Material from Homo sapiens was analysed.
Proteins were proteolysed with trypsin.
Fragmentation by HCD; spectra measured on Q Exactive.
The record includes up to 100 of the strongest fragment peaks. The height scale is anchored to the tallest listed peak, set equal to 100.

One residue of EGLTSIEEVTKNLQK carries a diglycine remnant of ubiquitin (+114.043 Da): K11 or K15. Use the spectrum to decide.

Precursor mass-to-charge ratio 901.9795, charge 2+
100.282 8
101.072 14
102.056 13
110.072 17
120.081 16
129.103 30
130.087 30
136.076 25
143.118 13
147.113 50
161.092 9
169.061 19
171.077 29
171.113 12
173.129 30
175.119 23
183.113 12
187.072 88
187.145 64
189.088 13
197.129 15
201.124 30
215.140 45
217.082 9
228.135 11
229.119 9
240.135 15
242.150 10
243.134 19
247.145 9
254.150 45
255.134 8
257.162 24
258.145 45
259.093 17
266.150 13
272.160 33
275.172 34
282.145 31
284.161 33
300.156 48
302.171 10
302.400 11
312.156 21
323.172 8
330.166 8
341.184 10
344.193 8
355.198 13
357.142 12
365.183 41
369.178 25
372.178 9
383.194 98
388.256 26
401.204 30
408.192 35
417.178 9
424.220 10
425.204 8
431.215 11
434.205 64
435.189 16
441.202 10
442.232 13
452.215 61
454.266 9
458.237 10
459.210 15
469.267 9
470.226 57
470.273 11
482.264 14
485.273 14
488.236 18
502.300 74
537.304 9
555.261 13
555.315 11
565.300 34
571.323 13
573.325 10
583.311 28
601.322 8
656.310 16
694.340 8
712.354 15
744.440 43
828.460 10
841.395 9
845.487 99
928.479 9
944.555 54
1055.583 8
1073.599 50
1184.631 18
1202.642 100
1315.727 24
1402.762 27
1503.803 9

A fit to y1 at 147.113, y2 at 275.172 and y3 at 388.256 is obtained with K11 and not with K15. K11 is the modified position, so the peptide reads EGLTSIEEVTK[GG]NLQK.

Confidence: 99%
Interpreted peaks:
mz,ion
101.072,imm(Q)
102.056,a1
129.103,y1-H2O
130.087,y1-NH3
143.118,int(GL-CO)
147.113,y1
161.092,int(TS-CO)
169.061,b2-H2O
171.077,int(TS-H2O)
171.113,int(GL)
173.129,int(SI-CO)
183.113,int(SI-H2O)
187.072,b2
187.145,int(LT-CO)
189.088,int(TS)
197.129,int(LT-H2O)
201.124,int(SI)
215.140,int(LT)
228.135,int(NL)
229.119,int(EV)
242.150,int(LQ)
243.134,int(IE)
257.162,y2-H2O
258.145,y2-NH3
259.093,int(EE)
272.160,a3
275.172,y2
282.145,b3-H2O
284.161,int(LTS-H2O)
300.156,b3
302.171,int(LTS)
312.156,int(SIE-H2O)
330.166,int(SIE)
344.193,int(TK[GG])
372.178,int(IEE)
383.194,b4-H2O
388.256,y3
401.204,b4
431.215,int(TSIE)
458.237,int(TK[GG]N)
459.210,int(SIEE)
470.226,b5-H2O
470.273,int(K[GG]NL)
485.273,y4-NH3
488.236,b5
502.300,y4
537.304,y8²⁺
571.323,int(TK[GG]NL)
573.325,a6
583.311,b6-H2O
601.322,b6
712.354,b7-H2O
744.440,y5
828.460,y6-NH3
841.395,b8-H2O
845.487,y6
944.555,y7
1055.583,y8-H2O
1073.599,y8
1184.631,y9-H2O
1202.642,y9
1315.727,y10
1402.762,y11
1503.803,y12